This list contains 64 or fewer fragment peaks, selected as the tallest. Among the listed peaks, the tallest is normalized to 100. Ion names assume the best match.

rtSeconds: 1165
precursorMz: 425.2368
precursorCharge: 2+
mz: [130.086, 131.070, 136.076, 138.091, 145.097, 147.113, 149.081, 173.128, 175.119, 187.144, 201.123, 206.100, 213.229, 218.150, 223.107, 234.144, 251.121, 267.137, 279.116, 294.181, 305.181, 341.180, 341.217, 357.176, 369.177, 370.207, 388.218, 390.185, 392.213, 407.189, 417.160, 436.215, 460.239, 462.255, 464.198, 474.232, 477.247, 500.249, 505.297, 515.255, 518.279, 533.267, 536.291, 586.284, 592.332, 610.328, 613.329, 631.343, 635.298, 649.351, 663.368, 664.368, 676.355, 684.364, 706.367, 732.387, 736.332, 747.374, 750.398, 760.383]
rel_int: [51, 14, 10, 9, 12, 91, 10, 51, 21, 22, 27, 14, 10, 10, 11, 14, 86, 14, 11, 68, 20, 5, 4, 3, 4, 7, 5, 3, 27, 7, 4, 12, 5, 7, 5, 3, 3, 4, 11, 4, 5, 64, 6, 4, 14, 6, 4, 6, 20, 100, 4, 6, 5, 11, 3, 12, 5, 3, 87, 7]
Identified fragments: 147.113 y1 +K | 218.150 y2 +A | 305.181 y3 +S | 392.213 y4 +S | 505.297 y5 +L | 592.332 y6 +S | 649.351 y7 +G | 750.398 y8 +T | 201.123 b2 +VT | 130.086 y1-NH3 | 631.343 y7-H2O | 732.387 y8-H2O | 173.128 a2
Sequence: VTGSLSSAK
Conf.: 99%
Modifications: none; Theoretical neutral mass: 848.4603 Da; Precursor error: -1.5 ppm; Bond coverage: 8 of 8; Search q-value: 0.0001; Protein's organism: Mus musculus; Residues the ladder does not order: none

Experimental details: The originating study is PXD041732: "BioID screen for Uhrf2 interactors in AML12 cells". In terms of species, the sample is from Mus musculus. The study asks which proteins interact with the ubiquitin ligase Uhrf2 in hepatocytes, since Uhrf2 regulates liver regeneration. AML12 cells with doxycycline-inducible Uhrf2-BioID were biotin-labelled, some also treated with the proteasome inhibitor MG-132, and biotinylated proteins were pulled down with streptavidin for mass spectrometry. Sample conditions: strain: AML12; material: hepatocyte cell line cells; genotype: doxycycline-inducible Uhrf2-BioID; treatment: doxycycline + MG-132; dose: doxycycline 10 ug/ml, MG-132 5 uM; medium: DMEM, 10% FBS, 1% penicillin/streptomycin, 50 uM biotin; extract: streptavidin pull-down of biotinylated proteins. Digestion enzyme: trypsin. Data were collected on Q Exactive HF.